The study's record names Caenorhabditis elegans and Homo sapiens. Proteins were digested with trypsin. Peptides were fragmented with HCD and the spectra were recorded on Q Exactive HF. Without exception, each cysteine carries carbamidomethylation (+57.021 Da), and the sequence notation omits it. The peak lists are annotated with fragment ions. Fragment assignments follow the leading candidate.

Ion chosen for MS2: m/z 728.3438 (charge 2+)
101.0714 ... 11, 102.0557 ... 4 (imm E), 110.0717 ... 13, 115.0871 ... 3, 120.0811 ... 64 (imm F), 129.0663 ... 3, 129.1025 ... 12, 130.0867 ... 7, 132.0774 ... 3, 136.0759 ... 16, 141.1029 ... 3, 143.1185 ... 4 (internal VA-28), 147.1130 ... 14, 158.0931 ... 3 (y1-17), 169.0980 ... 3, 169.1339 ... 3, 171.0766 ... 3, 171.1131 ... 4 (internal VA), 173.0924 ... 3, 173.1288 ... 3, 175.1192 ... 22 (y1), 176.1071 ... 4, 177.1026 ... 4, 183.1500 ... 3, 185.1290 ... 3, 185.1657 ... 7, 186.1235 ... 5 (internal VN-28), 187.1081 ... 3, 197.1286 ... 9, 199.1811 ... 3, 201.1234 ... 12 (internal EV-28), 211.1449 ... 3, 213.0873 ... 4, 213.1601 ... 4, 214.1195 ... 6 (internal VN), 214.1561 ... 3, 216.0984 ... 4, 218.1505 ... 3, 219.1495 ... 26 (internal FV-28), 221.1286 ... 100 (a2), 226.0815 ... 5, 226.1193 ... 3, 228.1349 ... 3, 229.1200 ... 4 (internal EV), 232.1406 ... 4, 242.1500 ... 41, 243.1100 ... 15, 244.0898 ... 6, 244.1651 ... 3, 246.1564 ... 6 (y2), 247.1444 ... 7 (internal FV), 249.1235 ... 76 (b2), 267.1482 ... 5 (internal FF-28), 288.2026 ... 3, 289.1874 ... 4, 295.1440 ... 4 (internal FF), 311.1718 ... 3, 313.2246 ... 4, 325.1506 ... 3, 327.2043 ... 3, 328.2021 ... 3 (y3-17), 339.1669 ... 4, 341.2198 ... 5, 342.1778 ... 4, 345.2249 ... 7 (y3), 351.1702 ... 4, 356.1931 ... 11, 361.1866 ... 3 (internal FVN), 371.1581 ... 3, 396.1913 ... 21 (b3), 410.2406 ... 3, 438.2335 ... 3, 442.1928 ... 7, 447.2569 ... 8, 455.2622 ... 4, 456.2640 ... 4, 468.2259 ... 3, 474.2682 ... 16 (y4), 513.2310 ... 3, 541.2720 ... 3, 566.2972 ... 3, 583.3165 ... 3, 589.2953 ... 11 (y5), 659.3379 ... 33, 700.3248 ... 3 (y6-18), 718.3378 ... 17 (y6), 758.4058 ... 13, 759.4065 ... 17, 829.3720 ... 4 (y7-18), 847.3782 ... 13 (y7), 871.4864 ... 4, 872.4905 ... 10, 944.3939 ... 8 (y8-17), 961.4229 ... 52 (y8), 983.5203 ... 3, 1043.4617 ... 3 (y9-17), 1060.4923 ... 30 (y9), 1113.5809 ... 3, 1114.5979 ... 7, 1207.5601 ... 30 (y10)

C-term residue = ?
It is arginine (R).

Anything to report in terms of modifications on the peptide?
No modifications to list.

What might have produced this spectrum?
TFFVNEEDEVAR, very strong, 99%

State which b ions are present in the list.
b2 and b3.